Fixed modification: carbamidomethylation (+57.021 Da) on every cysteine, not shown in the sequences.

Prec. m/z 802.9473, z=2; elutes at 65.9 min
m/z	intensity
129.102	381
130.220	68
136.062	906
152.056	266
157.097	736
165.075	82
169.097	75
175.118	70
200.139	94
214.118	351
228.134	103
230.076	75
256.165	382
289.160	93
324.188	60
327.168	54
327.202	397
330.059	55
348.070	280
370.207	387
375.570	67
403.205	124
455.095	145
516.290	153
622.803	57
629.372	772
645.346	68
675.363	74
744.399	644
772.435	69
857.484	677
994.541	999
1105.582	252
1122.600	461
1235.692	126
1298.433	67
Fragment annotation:
994.541	y8
629.372	y5
157.097	b1
857.484	y7
744.399	y6
1122.600	y9
327.202	internal VNL
370.207	b3
256.165	b2
129.102	a1
214.118	internal VN
1105.582	y9-17
516.290	y4
1235.692	y10
403.205	y3
228.134	internal NL
200.139	internal NL-28
289.160	y2
675.363	y11^2
175.118	y1
Matches:
1. [Carbamyl]-LVNLQHLDLLNNR	0.90
Mods: carbamylation on the N-terminus
Molecular formula: C69H117N23O21
Precursor mass error: +0.4 ppm
Matched intensity: 75%
Bond coverage: 12 of 12
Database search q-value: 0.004
From protein: Leucine-rich repeat-containing protein 59 (Lrrc59, Q922Q8)
Protein positions: 84-96
Organism: Mus musculus
Measured neutral mass: 1603.880 Da

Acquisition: The sample was obtained from Mus musculus. The study tests whether the sulforaphane complex SFX-01 inhibits hyperactive Shp2 in a Ptpn11 D61G mouse model of Noonan syndrome. For phosphoproteomics, CD11b+ myeloid bone marrow cells from wild-type or Ptpn11 D61G heterozygous mice were treated with PBS or 10 µM SFX-01 for 2 h, and their phosphopeptides were profiled. The sample: material: CD11b+ myeloid bone marrow cells; genotype: Ptpn11 D61G heterozygous; time: 2 h; medium: serum-free medium; extract: TiO2-enriched phosphopeptides. Proteins were digested with trypsin. Note that the instrument was Q Exactive.